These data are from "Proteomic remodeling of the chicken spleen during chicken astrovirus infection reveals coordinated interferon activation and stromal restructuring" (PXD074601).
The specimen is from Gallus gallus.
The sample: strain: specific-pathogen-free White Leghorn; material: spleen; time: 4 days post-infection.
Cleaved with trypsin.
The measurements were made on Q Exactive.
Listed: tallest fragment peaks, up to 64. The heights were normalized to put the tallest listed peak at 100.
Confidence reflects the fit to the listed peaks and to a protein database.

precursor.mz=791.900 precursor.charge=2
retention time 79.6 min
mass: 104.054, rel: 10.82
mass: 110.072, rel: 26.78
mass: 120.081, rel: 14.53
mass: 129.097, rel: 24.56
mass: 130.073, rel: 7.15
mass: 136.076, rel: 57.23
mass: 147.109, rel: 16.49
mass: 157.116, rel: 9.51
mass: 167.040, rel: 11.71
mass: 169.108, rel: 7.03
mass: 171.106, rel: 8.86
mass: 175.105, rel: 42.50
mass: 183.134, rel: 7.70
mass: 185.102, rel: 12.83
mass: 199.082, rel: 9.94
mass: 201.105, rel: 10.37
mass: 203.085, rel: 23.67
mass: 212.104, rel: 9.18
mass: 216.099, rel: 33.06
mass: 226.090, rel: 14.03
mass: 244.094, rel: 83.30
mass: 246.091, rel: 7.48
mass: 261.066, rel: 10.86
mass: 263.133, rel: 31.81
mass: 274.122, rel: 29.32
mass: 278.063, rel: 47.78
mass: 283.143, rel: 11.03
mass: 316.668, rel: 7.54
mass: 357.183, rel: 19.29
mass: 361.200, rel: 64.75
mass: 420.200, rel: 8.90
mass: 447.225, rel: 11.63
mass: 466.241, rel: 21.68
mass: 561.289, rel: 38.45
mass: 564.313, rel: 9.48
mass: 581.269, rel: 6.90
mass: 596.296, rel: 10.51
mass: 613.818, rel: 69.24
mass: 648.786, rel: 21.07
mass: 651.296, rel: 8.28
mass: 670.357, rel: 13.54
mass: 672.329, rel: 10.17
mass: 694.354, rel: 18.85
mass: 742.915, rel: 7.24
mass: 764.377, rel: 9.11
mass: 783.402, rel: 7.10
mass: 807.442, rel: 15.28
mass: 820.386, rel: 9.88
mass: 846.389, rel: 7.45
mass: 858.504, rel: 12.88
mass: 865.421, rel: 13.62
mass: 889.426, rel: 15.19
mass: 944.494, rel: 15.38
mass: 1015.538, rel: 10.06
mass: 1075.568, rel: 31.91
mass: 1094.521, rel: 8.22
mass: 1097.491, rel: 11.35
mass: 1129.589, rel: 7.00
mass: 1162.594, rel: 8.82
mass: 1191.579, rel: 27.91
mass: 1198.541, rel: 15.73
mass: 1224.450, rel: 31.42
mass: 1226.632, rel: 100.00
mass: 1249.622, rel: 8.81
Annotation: 110.072: immonium H, 136.076: immonium Y, 216.099: a2, 244.094: b2, 283.143: internal-PNA, 357.183: b3, 420.200: internal-PNAH, 466.241: y3, 581.269: y4, 613.818: y10(2+), 670.357: y11(2+), 694.354: y5, 783.402: precursor-17(2+), 807.442: y6, 944.494: y7, 1015.538: y8, 1129.589: y9, 1226.632: y10
What it could be: {"NEIPNAHILDQYR": "99%"}
Formula: C69H107N21O22
Calculated monoisotopic mass: 1581.7900 Da
Bond coverage: 9 of 12
Source protein: Cystathionine beta-synthase (CBS, A0A8V0Y6C9)
Location: 240-252
Taxon: Gallus gallus
Precursor neutral mass: 1581.785 Da
Stretches of unproven order: N1-E2, Q11-R13